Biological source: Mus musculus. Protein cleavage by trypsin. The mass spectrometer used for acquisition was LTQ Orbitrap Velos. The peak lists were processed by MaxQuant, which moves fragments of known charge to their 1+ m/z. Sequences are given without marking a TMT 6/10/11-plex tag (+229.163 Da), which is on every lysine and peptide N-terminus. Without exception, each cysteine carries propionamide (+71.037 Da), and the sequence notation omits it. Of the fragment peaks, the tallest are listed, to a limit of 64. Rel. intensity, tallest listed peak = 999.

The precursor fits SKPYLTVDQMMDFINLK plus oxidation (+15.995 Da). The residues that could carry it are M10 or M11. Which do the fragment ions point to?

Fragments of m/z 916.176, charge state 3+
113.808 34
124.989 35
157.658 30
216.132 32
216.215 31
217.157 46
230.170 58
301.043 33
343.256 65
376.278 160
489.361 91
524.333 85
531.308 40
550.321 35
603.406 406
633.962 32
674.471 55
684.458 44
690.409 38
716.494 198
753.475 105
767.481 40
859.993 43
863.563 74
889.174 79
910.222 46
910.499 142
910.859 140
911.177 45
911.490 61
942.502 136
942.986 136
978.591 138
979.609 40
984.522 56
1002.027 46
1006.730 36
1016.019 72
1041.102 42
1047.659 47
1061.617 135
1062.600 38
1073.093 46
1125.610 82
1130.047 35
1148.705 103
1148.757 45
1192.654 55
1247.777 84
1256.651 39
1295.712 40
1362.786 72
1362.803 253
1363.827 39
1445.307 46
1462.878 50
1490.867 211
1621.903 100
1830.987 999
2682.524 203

Modified at M11: SKPYLTVDQMM[Oxidation]DFINLK. Fits M11, not M10: y7 at 1125.610 and b10 at 1621.903.

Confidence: 98%
Fragment assignments: 376.278 is y1; 489.361 is y2; 603.406 is y3; 716.494 is y4; 863.563 is y5; 978.591 is y6; 1125.610 is y7; 1256.651 is y8; 674.471 is b2; 1047.659 is b5; 524.333 is b5++; 1148.705 is b6; 1247.777 is b7; 1362.803 is b8; 1490.867 is b9; 1621.903 is b10; 942.502 is b12++; 1016.019 is b13++; 1061.617 is y7-CH4SO; 1462.878 is a9; 910.499 is precursor-NH3+++; 230.170 is whole tag